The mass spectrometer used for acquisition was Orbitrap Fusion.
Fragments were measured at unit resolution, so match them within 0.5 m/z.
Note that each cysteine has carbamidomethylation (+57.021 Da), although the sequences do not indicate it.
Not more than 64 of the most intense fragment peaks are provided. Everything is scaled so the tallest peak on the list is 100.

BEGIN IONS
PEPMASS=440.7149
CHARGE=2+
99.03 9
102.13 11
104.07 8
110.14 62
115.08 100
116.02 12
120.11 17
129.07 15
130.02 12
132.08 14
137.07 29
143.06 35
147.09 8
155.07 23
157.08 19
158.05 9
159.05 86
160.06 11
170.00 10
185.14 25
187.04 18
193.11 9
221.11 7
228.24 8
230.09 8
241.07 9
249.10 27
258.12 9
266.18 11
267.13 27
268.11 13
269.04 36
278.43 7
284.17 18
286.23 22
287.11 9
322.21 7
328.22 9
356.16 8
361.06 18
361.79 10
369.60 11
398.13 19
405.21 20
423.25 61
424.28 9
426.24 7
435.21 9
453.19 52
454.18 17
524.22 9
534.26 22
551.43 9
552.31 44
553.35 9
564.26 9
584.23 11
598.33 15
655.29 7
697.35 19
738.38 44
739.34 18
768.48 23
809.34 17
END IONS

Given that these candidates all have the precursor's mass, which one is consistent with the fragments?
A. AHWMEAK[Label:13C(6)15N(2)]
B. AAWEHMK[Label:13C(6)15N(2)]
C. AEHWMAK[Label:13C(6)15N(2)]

B: AAWEHMK[Label:13C(6)15N(2)]. Compare the matched b and y ions: 5 for A, 9 for B and 6 for C.

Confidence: 99%
Assigned peaks: 155.07 is y1 +K[Label:13C(6)15N(2)] | 286.23 is y2 +M | 423.25 is y3 +H | 552.31 is y4 +E | 738.38 is y5 +W | 809.34 is y6 +A | 143.06 is b2 +AA | 534.26 is y4-H2O | 115.08 is a2 | 405.21 is y3-H2O or y6++ | 104.07 is immonium M | 110.14 is immonium H | 159.05 is immonium W | 424.28 is y3 isotope | 553.35 is y4 isotope | 739.34 is y5 isotope